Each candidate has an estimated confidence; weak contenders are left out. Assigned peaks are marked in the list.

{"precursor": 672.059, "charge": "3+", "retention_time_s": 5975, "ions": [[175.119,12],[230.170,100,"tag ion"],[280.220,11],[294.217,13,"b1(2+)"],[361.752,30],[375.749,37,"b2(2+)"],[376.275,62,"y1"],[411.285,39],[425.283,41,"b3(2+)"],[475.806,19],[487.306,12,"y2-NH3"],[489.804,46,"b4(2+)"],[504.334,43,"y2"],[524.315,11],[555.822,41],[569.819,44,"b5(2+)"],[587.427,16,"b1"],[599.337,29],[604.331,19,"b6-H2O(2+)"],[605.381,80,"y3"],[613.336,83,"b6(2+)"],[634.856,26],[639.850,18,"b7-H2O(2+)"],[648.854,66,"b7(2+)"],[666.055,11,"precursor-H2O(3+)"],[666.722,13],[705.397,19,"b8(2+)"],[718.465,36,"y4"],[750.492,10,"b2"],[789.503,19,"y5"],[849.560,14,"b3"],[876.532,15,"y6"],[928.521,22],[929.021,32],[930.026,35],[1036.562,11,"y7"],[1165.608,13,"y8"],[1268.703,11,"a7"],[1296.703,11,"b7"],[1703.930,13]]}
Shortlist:
  [TMT6plex]-K[TMT6plex]YVEC[Carbamidomethyl]SALTQK[TMT6plex] | 99%
Modifications: a TMT 6/10/11-plex tag on the N-terminus, a TMT 6/10/11-plex tag on K1, carbamidomethylation on C5 and a TMT 6/10/11-plex tag on K11
Formula: C81[13C]12H155N18[15N]3O25S
Monoisotopic mass: 2013.1537 Da
Share of listed intensity explained: 72%
Backbone bonds with an ion: 10 of 10
Measured neutral mass: 2013.155 Da
Cleavage: one end was not made by the enzyme

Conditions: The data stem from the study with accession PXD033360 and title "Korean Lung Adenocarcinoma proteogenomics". In terms of species, the sample is from Homo sapiens. Sample conditions: material: lung tissue; clinical group: never-smoker lung adenocarcinoma without EGFR or ALK alteration; extract: tryptic peptides, high-pH reversed-phase fraction, global proteome; fraction: 12. Protease for the digest: trypsin. Spectra from Q Exactive, fragmentation method HCD.